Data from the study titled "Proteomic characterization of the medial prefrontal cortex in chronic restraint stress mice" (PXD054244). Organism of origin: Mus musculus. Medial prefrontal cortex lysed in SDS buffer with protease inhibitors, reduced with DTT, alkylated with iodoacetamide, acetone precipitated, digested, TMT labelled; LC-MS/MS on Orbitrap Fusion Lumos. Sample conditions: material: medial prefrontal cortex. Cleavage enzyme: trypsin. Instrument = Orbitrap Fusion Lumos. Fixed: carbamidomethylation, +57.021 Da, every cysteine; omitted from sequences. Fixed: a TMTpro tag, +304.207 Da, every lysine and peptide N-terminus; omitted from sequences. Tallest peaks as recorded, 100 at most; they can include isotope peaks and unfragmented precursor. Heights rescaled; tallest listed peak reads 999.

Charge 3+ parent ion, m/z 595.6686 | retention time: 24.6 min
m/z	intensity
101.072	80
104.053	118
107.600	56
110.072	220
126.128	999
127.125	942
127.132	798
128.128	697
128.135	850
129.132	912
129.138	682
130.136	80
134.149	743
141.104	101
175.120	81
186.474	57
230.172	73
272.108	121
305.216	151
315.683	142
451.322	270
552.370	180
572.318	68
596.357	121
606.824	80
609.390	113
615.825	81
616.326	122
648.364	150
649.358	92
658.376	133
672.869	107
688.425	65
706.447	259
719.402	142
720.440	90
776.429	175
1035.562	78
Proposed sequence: GASQAGMTAPGTK (confidence 0.99)
Mods: only the fixed ones
Formula: C63[13C]14H131N17[15N]4O24S
Theoretical neutral mass: 1783.9748 Da
Mass error: +5.2 ppm
Explained intensity: 82%
Bond coverage: 7 of 12
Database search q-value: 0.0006
From protein: Calponin-1 (Cnn1, Q08091)
Species: Mus musculus
Fragment ions:
451.322: y1+
552.370: y2+
609.390: y3+
706.447: y4+
648.364: b4+
719.402: b5+
776.429: b6+
688.425: y4-H2O+
101.072: Imm-Q
104.053: Imm-M
305.216: tag ion
126.128: tag reporter
127.125: tag reporter
127.132: tag reporter
128.128: tag reporter
128.135: tag reporter
129.132: tag reporter
129.138: tag reporter
130.136: tag reporter
134.149: tag reporter